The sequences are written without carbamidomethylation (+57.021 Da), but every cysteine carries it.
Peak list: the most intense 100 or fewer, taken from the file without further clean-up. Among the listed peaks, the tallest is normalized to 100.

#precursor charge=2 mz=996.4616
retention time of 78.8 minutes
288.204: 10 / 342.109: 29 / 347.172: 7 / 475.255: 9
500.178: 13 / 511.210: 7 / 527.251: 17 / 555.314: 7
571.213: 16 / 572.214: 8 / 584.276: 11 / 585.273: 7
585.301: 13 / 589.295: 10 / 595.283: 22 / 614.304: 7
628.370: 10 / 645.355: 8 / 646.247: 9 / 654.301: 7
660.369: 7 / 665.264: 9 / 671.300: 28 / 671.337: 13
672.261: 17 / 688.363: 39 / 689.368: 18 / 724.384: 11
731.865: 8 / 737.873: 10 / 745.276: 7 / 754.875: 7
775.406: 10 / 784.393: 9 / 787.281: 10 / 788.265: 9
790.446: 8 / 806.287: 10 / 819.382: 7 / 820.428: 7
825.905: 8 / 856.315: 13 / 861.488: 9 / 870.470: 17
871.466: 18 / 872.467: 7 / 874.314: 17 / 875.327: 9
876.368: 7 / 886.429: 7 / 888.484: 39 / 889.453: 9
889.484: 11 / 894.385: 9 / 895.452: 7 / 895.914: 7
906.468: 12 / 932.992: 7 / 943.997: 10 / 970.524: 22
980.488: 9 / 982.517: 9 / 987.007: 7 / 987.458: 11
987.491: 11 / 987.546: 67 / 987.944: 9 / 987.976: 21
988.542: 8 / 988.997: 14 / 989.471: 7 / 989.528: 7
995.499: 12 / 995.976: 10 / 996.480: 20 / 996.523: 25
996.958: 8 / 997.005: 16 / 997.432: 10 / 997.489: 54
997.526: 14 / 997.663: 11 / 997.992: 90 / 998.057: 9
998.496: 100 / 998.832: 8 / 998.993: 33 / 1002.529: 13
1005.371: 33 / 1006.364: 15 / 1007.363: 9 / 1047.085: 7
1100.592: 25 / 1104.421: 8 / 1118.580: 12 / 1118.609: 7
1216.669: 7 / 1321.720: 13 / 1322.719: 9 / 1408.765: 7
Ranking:
  PTLYNVSLVMSDTAGTCY (confidence 99%)
Monoisotopic mass: 1990.9016 Da | Share of listed intensity explained: 35% | Bond coverage: 12 of 17 | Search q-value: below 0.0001 | Source protein: Immunoglobulin mu heavy chain (P0DOX6) | Position in protein: 559-576 | Taxon: Homo sapiens
Annotation:
342.11 → y2
500.18 → y4
571.21 → y5
672.26 → y6
787.28 → y7
874.31 → y8
1005.37 → y9
1104.42 → y10
475.26 → b4
589.30 → b5
688.36 → b6
775.41 → b7
888.48 → b8
987.55 → b9
1118.58 → b10
856.32 → y8-H2O
671.34 → b6-NH3
870.47 → b8-H2O
871.47 → b8-NH3
970.52 → b9-NH3
1100.59 → b10-H2O
660.37 → a6
987.46 → p-H2O++
987.94 → p-NH3++
572.21 → y5 isotope
689.37 → b6 isotope
872.47 → b8-NH3 isotope
889.48 → b8 isotope
988.54 → b9 isotope

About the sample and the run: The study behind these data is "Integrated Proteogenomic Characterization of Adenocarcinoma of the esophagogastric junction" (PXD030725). Organism: Homo sapiens. Sample details: material: esophagogastric junction tissue. Proteins were subjected to digestion with trypsin. Tandem mass spectra were obtained on autoflex.